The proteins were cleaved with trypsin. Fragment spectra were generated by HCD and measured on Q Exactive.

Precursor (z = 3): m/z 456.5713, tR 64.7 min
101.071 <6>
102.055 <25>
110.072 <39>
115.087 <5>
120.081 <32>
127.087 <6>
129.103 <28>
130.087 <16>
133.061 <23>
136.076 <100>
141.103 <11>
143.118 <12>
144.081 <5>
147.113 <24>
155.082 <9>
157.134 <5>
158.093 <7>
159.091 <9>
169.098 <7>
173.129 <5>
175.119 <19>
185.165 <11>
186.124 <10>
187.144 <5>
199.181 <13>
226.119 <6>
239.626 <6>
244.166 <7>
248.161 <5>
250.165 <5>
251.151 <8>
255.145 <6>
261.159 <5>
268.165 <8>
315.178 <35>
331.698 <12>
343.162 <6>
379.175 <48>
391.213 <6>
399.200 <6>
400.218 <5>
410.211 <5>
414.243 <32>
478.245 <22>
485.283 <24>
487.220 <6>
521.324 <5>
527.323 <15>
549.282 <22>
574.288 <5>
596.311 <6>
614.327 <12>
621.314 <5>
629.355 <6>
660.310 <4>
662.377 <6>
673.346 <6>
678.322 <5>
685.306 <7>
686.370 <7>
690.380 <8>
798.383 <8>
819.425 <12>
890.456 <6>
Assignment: VK[Carbamidomethyl]ELYEAVGM[Oxidation]R
Match confidence: 0.60
Other possibilities: [Carbamidomethyl]-VKELYEAVGM[Oxidation]R [0.10]
Peaks accounted for for the leading candidate: {"immonium E": 102.055, "immonium Y": 136.076, "y1-NH3": 158.093, "y1": 175.119, "y4++": 239.626, "b2-NH3": 268.165, "y3-CH4SO": 315.178, "y3": 379.175, "b6++": 410.211, "y4-CH4SO": 414.243, "y4": 478.245, "y5-CH4SO": 485.283, "b4": 527.323, "y5": 549.282, "y6-CH4SO": 614.327, "y6-H2O": 660.310, "y6": 678.322, "b5": 690.380, "b6": 819.425, "b7": 890.456}